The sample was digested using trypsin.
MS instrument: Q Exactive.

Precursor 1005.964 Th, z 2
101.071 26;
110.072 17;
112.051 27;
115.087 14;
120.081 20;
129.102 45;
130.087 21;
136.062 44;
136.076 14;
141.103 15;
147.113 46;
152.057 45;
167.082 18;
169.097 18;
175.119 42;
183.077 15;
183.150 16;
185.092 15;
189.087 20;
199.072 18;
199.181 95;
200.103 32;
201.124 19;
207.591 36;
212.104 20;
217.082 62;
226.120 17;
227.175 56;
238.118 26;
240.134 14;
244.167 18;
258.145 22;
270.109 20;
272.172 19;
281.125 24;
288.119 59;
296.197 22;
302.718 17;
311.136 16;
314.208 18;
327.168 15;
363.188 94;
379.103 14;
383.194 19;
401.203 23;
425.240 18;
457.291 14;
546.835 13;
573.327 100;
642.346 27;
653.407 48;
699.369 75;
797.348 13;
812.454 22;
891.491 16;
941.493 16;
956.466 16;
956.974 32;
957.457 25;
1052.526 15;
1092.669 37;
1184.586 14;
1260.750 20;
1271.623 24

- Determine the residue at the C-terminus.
  K (lysine).

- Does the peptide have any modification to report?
  Yes. To report: phosphorylation on S13.

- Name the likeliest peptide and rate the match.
  LLSEAQSDQELGS[Phospho]PISEK
Confidence: 99%
Other candidates: nothing close

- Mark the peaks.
  m/z 101.071: immonium Q
m/z 129.102: y1-H2O+
m/z 130.087: y1-NH3+
m/z 147.113: y1+
m/z 199.181: a2+
m/z 227.175: b2+
m/z 258.145: y2-H2O+
m/z 270.109: int(SEA-H2O)
m/z 288.119: int(SEA)
m/z 296.197: b3-H2O+
m/z 314.208: b3+
m/z 363.188: y3+
m/z 401.203: int(LSEA)
m/z 425.240: b4-H2O+
m/z 573.327: y5+
m/z 642.346: b6+
m/z 699.369: y7-H3PO4+
m/z 797.348: y7+
m/z 812.454: y8-H3PO4+
m/z 941.493: y9-H3PO4+
m/z 956.974: parent-H3PO4++
m/z 1184.586: y11-H3PO4+
m/z 1271.623: b12+

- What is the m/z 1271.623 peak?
  Ion b12+ is the peak at m/z 1271.623: the first 12 residues (LLSEAQSDQELG), charge 1+.

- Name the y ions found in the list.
  y1, y3, y5 and y7.

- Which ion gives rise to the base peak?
  That peak, m/z 573.327, is y5+: the last 5 residues (PISEK), charge 1+.

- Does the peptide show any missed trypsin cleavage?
  The peptide contains none.